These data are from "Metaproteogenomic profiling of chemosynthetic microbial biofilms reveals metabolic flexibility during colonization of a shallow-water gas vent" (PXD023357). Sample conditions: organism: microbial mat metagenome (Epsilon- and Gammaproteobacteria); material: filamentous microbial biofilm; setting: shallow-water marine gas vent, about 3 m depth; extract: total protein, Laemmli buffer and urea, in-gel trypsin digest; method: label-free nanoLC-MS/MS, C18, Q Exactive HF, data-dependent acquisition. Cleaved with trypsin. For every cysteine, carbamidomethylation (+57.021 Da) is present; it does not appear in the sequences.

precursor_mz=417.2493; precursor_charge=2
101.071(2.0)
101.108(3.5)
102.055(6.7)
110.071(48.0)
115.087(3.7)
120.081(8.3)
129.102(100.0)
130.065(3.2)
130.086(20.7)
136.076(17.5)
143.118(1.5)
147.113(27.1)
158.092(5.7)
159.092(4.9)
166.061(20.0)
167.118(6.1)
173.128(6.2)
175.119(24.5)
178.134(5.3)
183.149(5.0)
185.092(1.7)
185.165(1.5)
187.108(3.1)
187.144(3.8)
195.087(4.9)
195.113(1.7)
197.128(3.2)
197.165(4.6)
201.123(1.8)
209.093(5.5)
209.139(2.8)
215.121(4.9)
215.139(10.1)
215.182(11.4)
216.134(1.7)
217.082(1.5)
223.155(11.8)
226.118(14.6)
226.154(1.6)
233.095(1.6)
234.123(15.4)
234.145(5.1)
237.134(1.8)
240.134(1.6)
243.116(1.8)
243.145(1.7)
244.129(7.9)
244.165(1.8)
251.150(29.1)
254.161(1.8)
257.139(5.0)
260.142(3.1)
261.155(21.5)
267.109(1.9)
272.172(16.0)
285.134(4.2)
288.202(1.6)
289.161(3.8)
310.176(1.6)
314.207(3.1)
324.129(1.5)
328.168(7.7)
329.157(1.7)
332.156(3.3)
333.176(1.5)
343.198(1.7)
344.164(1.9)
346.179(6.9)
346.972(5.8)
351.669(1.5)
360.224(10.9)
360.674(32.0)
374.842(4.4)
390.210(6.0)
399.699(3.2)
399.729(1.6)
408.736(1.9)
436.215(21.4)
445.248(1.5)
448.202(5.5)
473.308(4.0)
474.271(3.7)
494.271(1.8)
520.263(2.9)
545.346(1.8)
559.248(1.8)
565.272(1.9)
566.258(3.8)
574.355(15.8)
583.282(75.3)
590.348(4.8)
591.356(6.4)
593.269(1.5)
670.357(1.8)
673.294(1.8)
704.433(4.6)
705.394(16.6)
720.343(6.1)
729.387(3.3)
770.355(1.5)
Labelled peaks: {"y1": 147.11, "y2": 261.16, "y3": 360.22, "y4": 473.31, "y5": 574.36, "y6": 705.39, "b2": 260.14, "b4": 474.27, "y1-H2O": 129.10, "y1-NH3": 130.09, "y2-H2O": 243.15, "y2-NH3": 244.13, "y3-NH3": 343.20, "b2-NH3": 243.12, "b3-NH3": 344.16, "b6-NH3": 670.36, "a1": 101.11, "precursor-NH3++": 408.74}
Candidate: KMTLVNK
Est. probability: 99%
Mods: none; Calculated mass: 832.4841 Da; Matched intensity: 30%; Cleavages seen: 6 of 6; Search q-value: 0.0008; Observed mass: 832.484 Da; Order not fixed by the main ion series: none